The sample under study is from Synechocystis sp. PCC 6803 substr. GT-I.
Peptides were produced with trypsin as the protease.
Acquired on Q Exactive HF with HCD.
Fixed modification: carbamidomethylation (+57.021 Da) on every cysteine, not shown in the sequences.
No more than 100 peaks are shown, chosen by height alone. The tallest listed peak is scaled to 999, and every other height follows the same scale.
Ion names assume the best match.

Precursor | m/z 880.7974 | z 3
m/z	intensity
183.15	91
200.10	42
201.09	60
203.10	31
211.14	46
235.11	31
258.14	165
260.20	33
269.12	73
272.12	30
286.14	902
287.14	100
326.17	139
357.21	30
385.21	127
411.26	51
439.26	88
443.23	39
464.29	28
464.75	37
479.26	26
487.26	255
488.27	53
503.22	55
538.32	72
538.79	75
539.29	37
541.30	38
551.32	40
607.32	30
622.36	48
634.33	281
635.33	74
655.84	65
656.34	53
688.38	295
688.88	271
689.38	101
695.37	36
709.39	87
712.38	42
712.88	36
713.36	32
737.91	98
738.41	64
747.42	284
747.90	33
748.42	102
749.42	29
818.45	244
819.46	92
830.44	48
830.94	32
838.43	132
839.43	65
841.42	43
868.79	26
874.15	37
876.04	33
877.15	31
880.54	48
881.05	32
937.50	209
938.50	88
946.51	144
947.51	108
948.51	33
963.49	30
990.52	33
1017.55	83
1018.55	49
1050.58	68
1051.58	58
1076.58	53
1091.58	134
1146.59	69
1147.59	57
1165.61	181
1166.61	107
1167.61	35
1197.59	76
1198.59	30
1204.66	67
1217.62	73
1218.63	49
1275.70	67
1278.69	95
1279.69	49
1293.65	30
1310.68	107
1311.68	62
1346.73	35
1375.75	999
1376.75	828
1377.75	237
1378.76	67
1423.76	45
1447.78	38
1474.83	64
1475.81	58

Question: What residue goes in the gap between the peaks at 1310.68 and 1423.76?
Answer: That is a gap of 113.08, so it matches leucine or isoleucine (L/I) (residue mass 113.08).

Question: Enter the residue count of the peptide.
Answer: 24 amino acid residues.

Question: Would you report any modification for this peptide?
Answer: Nope.

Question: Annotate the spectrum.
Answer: 487.26 [y4], 634.33 [y5 +F], 747.42 [y6 +I], 818.45 [y7 +A], 946.51 [y8 +Q], 1017.55 [y9 +A], 1146.59 [y10 +E], 1217.62 [y11 +A], 235.11 [b2 +YA], 503.22 [b5 +PGN], 713.36 [b7 +PL], 841.42 [b8 +Q], 1197.59 [b11 +LEN], 1310.68 [b12 +L], 1423.76 [b13 +L], 464.75 [y8-18^2+], 1293.65 [b12-17], 269.12 [int. PGN], 272.12 [int. AEA], 385.21 [int. LAEA], 479.26 [int. PGNPL], 607.32 [int. PGNPLQ], 695.37 [int. PLQLEN], 488.27 [y4 isotope], 635.33 [y5 isotope], 748.42 [y6 isotope], 749.42 [y6 2nd isotope], 819.46 [y7 isotope], 947.51 [y8 isotope], 1018.55 [y9 isotope], 1147.59 [y10 isotope], 1198.59 [b11 isotope], 1218.63 [y11 isotope], 1311.68 [b12 isotope]

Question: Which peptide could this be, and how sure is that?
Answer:
1) YAPGNPLQLENLLAEAQAIFPNTR | 0.99

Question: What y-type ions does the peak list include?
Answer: y4, y5, y6, y7, y8, y9, y10 and y11.

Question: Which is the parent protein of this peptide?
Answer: Ribonuclease Z (rnz, Q55132), residues 274 to 297.

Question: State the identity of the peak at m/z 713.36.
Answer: The signal at m/z 713.36 is annotated b7: the first 7 residues (YAPGNPL), charge 1+.